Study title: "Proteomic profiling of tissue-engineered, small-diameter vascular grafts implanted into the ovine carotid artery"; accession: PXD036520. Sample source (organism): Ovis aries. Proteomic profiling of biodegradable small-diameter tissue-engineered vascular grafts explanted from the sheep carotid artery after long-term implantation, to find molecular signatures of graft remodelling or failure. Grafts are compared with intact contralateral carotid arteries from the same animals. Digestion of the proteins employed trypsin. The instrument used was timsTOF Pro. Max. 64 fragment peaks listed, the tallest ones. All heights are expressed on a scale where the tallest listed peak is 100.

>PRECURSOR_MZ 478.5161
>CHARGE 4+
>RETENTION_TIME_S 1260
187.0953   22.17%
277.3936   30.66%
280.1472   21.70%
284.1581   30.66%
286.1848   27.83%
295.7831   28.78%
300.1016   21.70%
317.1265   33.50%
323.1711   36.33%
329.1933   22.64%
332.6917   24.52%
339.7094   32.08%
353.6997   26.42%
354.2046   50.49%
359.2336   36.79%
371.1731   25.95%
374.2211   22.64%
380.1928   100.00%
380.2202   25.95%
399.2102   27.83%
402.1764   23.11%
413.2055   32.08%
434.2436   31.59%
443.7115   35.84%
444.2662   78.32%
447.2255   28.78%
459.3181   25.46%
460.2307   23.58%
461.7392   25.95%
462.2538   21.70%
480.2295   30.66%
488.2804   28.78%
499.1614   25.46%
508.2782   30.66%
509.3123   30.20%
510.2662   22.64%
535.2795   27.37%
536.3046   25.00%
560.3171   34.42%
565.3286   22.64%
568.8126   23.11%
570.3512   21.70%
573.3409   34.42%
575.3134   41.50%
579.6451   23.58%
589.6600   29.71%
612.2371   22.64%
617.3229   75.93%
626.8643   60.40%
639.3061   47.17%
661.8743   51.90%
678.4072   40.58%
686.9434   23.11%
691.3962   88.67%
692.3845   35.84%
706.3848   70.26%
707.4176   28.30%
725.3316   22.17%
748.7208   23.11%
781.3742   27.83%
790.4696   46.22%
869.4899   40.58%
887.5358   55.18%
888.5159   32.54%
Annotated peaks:
691.3962,y6
790.4696,y7 +V
887.5358,y8 +P
444.2662,y8^2
317.1265,b2 +[Carbamyl]-LC[Carbamidomethyl]
Sequence: [Carbamyl]-LC[Carbamidomethyl]VLHEKTPVSEKVTK
Match confidence: very weak, 30%
Lower-ranked matches: something unlisted (moderate, 70%)